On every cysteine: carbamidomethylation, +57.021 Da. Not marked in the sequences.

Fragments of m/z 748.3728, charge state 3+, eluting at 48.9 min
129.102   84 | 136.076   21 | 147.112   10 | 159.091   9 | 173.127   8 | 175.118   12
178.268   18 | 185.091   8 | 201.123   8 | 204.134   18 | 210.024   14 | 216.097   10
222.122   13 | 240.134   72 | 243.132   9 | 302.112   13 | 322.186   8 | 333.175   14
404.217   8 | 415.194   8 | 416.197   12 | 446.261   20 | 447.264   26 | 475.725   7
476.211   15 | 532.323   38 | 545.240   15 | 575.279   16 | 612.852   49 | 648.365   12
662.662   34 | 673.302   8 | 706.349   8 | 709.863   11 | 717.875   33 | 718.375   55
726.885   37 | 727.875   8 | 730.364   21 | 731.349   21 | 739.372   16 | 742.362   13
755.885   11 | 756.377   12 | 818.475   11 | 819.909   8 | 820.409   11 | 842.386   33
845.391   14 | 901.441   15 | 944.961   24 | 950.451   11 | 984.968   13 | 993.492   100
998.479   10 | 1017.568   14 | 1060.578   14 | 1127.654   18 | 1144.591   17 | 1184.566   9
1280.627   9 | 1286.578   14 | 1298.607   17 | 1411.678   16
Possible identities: {"EKPSYQVINWRPPEDQEK": "confident, 99%"}
Mods: none
Elemental formula: C100H151N27O32
Monoisotopic mass: 2242.1018 Da
Explained intensity: 45%
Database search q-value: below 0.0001
Stretches of unproven order: E1-K2, P12-D15, Q16-E17
Explained peaks: 129.102: y1-H2O+; 136.076: Y immonium; 147.112: y1+; 159.091: W immonium; 240.134: b2-H2O+; 404.217: y3+; 476.211: int PSYQ; 575.279: int PSYQV; 662.662: y16+++; 706.349: y11++; 742.362: precursor-H2O+++; 755.885: y12++; 819.909: y13++; 820.409: y13++ iso1; 842.386: y7+; 901.441: y14++; 944.961: y15++; 984.968: y16-NH3++; 993.492: y16++; 998.479: y8+; 1184.566: y9+; 1298.607: y10+; 1411.678: y11+

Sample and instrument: The sample was obtained from Mus musculus. Recorded for this sample: material: kidney; time: adult; extract: 80S ribosome (monosome) proteins. Peptides were produced with trypsin as the protease. The spectra come from Orbitrap Fusion Lumos, and fragmentation was by HCD.